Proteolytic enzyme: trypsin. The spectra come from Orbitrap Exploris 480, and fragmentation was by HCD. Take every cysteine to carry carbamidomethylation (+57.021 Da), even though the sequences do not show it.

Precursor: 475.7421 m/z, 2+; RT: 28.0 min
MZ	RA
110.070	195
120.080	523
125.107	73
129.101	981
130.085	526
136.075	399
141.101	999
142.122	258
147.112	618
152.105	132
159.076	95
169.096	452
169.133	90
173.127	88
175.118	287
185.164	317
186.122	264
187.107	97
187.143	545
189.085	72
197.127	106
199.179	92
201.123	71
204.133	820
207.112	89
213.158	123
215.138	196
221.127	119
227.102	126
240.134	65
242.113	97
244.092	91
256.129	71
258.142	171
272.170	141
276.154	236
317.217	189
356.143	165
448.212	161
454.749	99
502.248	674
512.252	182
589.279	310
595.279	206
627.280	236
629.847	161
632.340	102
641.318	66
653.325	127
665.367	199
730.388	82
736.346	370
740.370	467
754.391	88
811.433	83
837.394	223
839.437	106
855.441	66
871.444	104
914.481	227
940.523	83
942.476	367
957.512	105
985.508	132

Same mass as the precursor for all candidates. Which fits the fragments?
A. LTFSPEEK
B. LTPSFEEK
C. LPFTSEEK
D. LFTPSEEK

It is A, LTFSPEEK. Counting the matched b and y ions gives 7 for A, 5 for B, 3 for C and 4 for D.

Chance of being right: 0.99
Matched peaks: {"147.112": "y1", "276.154": "y2", "502.248": "y4", "589.279": "y5", "736.346": "y6", "837.394": "y7", "215.138": "b2", "129.101": "y1-H2O", "130.085": "y1-NH3", "258.142": "y2-H2O", "197.127": "b2-H2O", "187.143": "a2", "356.143": "internal PEE", "120.080": "immonium F"}